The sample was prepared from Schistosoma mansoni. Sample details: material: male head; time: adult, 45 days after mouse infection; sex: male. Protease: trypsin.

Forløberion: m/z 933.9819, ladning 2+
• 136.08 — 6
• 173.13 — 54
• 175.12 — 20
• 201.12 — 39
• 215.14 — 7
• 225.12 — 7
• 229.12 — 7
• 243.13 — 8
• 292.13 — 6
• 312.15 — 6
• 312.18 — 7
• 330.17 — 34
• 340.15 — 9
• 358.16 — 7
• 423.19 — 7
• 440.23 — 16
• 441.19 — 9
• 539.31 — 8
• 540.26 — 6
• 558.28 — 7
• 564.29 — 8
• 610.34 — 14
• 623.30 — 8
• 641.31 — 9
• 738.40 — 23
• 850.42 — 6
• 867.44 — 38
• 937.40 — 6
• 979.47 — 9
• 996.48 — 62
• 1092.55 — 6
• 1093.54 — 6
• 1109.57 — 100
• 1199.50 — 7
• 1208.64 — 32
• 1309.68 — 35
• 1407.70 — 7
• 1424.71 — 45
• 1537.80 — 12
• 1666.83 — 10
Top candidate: TVELDTVLEEQAVQHR [99%]
Modified residues: none
Calculated monoisotopic mass: 1865.9483 Da
Mass error: +0.5 ppm
Explained intensity: 89%
Bonds covered: 14 of 15
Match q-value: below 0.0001
From protein: Putative gelsolin (A0A3Q0KUI2)
Protein's organism: Schistosoma mansoni
Order not shown by the fragments: T1-V2
Peak identities: 173.13: a2, 175.12: y1, 201.12: b2, 215.14: int EL-CO, 225.12: int EL-H2O, 229.12: int VE, 243.13: int EL, 312.15: b3-H2O, 312.18: y2, 330.17: b3, 340.15: int ELD-H2O, 358.16: int ELD, 440.23: y3, 539.31: y4, 558.28: b5, 610.34: y5, 641.31: b6-H2O, 738.40: y6, 867.44: y7, 979.47: y8-NH3, 996.48: y8, 1092.55: y9-NH3, 1109.57: y9, 1208.64: y10, 1309.68: y11, 1424.71: y12, 1537.80: y13, 1666.83: y14